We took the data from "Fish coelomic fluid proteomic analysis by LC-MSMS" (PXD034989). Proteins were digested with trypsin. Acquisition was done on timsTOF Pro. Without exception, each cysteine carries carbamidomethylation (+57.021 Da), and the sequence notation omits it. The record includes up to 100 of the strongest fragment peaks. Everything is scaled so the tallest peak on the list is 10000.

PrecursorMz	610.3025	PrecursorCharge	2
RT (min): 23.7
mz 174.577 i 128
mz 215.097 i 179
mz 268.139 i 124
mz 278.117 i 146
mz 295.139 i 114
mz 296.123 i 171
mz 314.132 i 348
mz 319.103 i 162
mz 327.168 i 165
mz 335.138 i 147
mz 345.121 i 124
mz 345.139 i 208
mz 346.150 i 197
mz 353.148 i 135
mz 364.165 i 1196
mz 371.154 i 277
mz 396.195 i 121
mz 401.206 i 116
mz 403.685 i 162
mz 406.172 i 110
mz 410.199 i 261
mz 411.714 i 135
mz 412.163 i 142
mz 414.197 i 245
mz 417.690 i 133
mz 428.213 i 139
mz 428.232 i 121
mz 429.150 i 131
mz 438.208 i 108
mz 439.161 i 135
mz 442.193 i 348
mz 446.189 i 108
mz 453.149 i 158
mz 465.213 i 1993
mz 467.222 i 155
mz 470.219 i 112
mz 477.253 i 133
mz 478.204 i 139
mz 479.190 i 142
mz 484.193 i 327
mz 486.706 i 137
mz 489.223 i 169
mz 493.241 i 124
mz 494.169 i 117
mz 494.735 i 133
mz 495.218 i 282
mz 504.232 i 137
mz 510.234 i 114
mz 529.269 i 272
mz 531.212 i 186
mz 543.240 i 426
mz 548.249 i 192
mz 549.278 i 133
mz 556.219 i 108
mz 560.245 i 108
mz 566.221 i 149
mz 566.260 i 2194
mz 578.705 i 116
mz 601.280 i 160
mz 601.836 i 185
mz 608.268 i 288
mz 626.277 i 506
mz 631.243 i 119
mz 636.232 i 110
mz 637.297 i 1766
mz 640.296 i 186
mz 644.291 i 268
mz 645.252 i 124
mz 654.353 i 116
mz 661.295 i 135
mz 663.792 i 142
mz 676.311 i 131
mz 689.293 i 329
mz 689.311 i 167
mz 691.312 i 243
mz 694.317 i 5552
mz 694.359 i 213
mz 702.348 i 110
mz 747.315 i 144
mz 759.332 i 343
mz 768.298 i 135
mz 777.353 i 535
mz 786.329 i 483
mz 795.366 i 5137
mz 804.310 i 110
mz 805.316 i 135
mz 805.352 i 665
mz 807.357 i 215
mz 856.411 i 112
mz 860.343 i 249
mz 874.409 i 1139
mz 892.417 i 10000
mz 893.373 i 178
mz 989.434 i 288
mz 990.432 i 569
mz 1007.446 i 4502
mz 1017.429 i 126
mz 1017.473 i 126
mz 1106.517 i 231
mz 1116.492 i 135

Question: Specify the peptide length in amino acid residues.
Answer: 12 residues long.

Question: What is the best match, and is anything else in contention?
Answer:
* LVDPTGATTCGK, 0.99

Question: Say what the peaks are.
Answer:
- y3, 364.165
- y4, 465.213
- y5, 566.260
- y6, 637.297
- y7, 694.317
- y8, 795.366
- y9, 892.417
- y10, 1007.446
- y10^2+, 504.232
- y11, 1106.517
- y5-H2O, 548.249
- y7-H2O, 676.311
- y8-H2O, 777.353
- y9-H2O, 874.409
- y10-H2O, 989.434
- y10-H2O^2+, 495.218
- internal DPT-H2O, 296.123
- internal DPT, 314.132
- internal PTGA, 327.168
- internal DPTG, 371.154
- internal PTGAT, 428.213

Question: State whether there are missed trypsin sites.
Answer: Zero missed sites.

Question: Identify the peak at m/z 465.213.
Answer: The ion observed at m/z 465.213 is y4. It represents the last 4 residues (TCGK), charge 1+.

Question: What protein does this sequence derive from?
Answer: Chromosome 6 open reading frame 58 (LOC110529547, A0A060WCI5, Oncorhynchus mykiss), residues 101 to 112.